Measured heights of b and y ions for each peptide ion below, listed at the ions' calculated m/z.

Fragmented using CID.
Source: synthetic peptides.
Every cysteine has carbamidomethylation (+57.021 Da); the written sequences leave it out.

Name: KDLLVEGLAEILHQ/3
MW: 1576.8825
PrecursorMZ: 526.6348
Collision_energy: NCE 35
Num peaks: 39
147.076 1 y1
179.110 1 b3++
199.113 7 y3++
244.129 6 b2
284.135 33 y2
285.186 8 b5++
320.177 2 y5++
355.695 10 y6++
357.213 3 b3
378.219 4 b7++
397.219 28 y3
412.237 8 y7++
434.761 13 b8++
470.279 30 b9++
470.297 30 b4
505.269 19 y9++
510.303 25 y4
534.800 7 b10++
554.803 1 y10++
569.366 8 b5
591.342 37 b11++
611.346 1 y11++
639.346 23 y5
647.884 76 b12++
667.888 6 y12++
698.408 3 b6
710.383 16 y6
716.414 100 b13++
725.401 6 y13++
755.430 7 b7
823.467 1 y7
868.514 7 b8
880.489 2 y8
939.551 3 b9
1009.531 1 y9
1068.594 3 b10
1108.600 1 y10
1181.678 1 b11
1294.762 1 b12

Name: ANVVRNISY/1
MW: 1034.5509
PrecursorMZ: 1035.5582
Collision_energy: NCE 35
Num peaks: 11
382.197 2 y3
384.224 10 b4
496.240 3 y4
540.325 59 b5
652.341 17 y5
654.368 48 b6
751.410 12 y6
767.452 23 b7
850.478 11 y7
854.484 100 b8
964.521 3 y8

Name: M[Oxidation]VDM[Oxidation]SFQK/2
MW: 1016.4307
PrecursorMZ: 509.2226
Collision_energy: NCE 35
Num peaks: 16
147.113 3 y1
247.111 15 b2
275.171 7 y2
328.657 1 y5++
362.138 7 b3
386.171 2 y6++
422.240 15 y3
435.705 3 y7++
509.173 1 b4
509.272 1 y4
596.205 3 b5
656.307 15 y5
743.274 6 b6
771.334 100 y6
870.403 7 y7
871.332 21 b7

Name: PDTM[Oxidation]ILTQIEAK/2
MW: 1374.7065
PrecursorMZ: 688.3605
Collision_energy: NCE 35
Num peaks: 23
213.087 4 b2
218.150 9 y2
314.135 13 b3
345.195 3 y6++
347.193 14 y3
458.279 4 y8++
460.277 21 y4
461.170 26 b4
531.797 4 y9++
574.254 49 b5
582.321 24 y10++
588.335 18 y5
639.834 8 y11++
788.386 8 b7
802.467 100 y7
915.551 54 y8
916.444 33 b8
1029.529 16 b9
1062.586 15 y9
1158.571 24 b10
1163.634 21 y10
1229.608 15 b11
1278.661 6 y11

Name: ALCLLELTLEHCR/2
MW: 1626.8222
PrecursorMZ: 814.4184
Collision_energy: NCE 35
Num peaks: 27
335.150 19 y2
345.159 21 b3
408.195 1 y6++
458.243 20 b4
472.209 55 y3
529.258 8 y8++
571.327 16 b5
585.800 4 y9++
601.251 64 y4
642.342 14 y10++
647.347 2 b11++
700.370 34 b6
714.335 58 y5
722.358 64 y11++
727.363 5 b12++
778.900 9 y12++
815.383 1 y6
914.502 13 b8
928.467 80 y7
1027.586 8 b9
1057.510 100 y8
1156.628 10 b10
1170.594 53 y9
1283.678 20 y10
1293.687 16 b11
1443.708 4 y11
1453.718 9 b12

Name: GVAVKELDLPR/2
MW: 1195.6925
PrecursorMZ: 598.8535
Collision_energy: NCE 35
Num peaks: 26
175.119 5 y1
228.134 30 b3
228.152 30 b5++
272.172 13 y2
307.187 1 y5++
327.203 12 b4
349.216 5 b7++
385.256 100 y3
435.756 27 y7++
455.298 3 b5
463.271 1 b9++
485.290 24 y8++
500.283 20 y4
511.798 1 b10++
520.809 44 y9++
570.343 5 y10++
584.340 15 b6
613.367 29 y5
697.424 10 b7
742.409 85 y6
812.451 60 b8
870.504 61 y7
925.535 8 b9
969.573 9 y8
1022.588 2 b10
1040.610 7 y9

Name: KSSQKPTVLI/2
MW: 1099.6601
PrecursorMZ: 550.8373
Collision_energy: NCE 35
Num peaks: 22
216.134 8 b2
245.186 20 y2
280.164 6 b5++
303.166 3 b3
344.254 2 y3
379.214 2 b7++
428.748 12 b8++
431.225 14 b4
443.274 1 y8++
445.302 3 y4
485.290 100 b9++
486.790 4 y9++
542.355 70 y5
559.320 27 b5
656.373 3 b6
670.450 8 y6
757.420 6 b7
798.508 3 y7
856.489 43 b8
885.540 15 y8
969.573 5 b9
972.572 43 y9

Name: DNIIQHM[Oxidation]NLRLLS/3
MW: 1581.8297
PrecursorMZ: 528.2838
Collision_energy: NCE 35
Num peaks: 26
219.134 3 y2
230.077 7 b2
301.205 1 y5++
332.218 1 y3
343.161 5 b3
358.227 2 y6++
361.185 1 b6++
456.245 6 b4
488.319 4 y4
500.274 100 y8++
548.266 1 b9++
564.303 8 y9++
584.304 1 b5
601.403 2 y5
620.845 25 y10++
626.317 3 b10++
677.387 19 y11++
682.859 6 b11++
715.446 3 y6
721.363 1 b6
734.409 1 y12++
739.401 14 b12++
862.482 1 y7
868.398 1 b7
982.441 1 b8
999.540 1 y8

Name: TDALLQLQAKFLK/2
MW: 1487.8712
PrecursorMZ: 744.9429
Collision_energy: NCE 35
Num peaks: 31
217.082 7 b2
260.197 6 y2
288.119 25 b3
401.203 17 b4
407.265 25 y3
424.274 1 y7++
488.303 2 y8++
514.287 15 b5
535.360 15 y4
541.814 2 b10++
544.845 17 y9++
601.387 22 y10++
606.397 26 y5
615.348 3 b11++
636.906 100 y11++
642.346 10 b6
671.890 2 b12++
694.419 6 y12++
734.456 27 y6
755.430 7 b7
847.540 64 y7
883.488 6 b8
954.525 14 b9
975.599 83 y8
1082.620 10 b10
1088.683 66 y9
1201.767 7 y10
1229.689 22 b11
1272.804 3 y11
1342.773 29 b12
1387.831 1 y12

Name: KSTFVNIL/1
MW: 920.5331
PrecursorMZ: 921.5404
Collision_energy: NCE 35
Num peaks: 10
317.182 1 b3
359.229 1 y3
458.297 1 y4
464.250 3 b4
563.319 23 b5
605.366 1 y5
677.362 9 b6
706.413 1 y6
790.446 100 b7
793.445 2 y7

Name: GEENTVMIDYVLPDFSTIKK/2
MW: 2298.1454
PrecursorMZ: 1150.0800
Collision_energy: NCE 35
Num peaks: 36
388.292 1 y3
430.157 1 b4
489.340 2 y4
531.205 3 b5
574.340 1 y10++
576.372 5 y5
630.273 4 b6
713.385 1 y12++
723.440 22 y6
761.313 4 b7
769.927 1 y13++
835.447 4 y14++
838.467 6 y7
874.398 10 b8
884.981 4 y15++
935.505 100 y16++
935.520 100 y8
989.424 6 b9
992.527 6 y17++
1048.604 55 y9
1077.027 3 b19++
1121.569 4 y19++
1152.488 1 b10
1251.556 12 b11
1310.735 36 y11
1364.640 14 b12
1425.762 46 y12
1461.693 1 b13
1538.846 21 y13
1576.720 3 b14
1669.887 30 y14
1723.788 1 b15
1768.955 5 y15
1810.820 1 b16
1870.003 1 y16
1911.868 1 b17

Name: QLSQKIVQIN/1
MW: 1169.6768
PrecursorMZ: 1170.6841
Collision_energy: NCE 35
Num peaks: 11
457.241 2 b4
585.336 4 b5
586.356 1 y5
698.420 12 b6
714.451 6 y6
797.488 44 b7
842.509 3 y7
925.547 27 b8
929.541 20 y8
1038.631 100 b9
1042.625 1 y9